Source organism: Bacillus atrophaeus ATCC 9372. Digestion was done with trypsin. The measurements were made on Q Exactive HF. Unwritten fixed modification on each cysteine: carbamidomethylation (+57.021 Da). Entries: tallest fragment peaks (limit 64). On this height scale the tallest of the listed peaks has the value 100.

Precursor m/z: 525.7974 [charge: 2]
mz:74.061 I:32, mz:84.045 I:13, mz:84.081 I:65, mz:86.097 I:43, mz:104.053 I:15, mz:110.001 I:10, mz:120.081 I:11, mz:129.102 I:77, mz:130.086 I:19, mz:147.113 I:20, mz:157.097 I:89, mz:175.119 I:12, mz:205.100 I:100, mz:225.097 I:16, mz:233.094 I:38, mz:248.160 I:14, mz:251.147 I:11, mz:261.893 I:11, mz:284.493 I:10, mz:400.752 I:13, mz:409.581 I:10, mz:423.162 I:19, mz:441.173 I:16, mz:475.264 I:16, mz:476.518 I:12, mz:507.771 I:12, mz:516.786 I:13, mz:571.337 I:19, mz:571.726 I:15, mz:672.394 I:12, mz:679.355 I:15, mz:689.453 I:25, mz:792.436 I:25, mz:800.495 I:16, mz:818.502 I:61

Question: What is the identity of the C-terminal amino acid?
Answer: Lysine, i.e. K.

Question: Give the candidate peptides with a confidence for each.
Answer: TMETIKVTK - 0.99

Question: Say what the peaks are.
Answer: a(1) 74.061; Imm-E-H2O 84.045; Imm-K-NH3 84.081; Imm-L/I 86.097; Imm-M 104.053; y(1)-H2O 129.102; y(1)-NH3 130.086; y(1) 147.113; a(2) 205.100; b(2) 233.094; y(2) 248.160; y(7)-H2O^2 400.752; y(8)^2 475.264; precursor-H2O^2 516.786; y(6) 689.453; y(7)-H2O 800.495; y(7) 818.502

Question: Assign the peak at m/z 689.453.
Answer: The peak at m/z 689.453 is y(6): the last 6 residues (TIKVTK), charge 1+.

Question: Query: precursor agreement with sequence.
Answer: The theoretical value, m/z 525.7968, yields a relative error of +1.1 ppm.

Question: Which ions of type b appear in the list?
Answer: b2.

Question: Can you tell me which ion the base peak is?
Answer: The identity of the m/z 205.100 peak is a(2): the first 2 residues (TM), charge 1+, minus CO.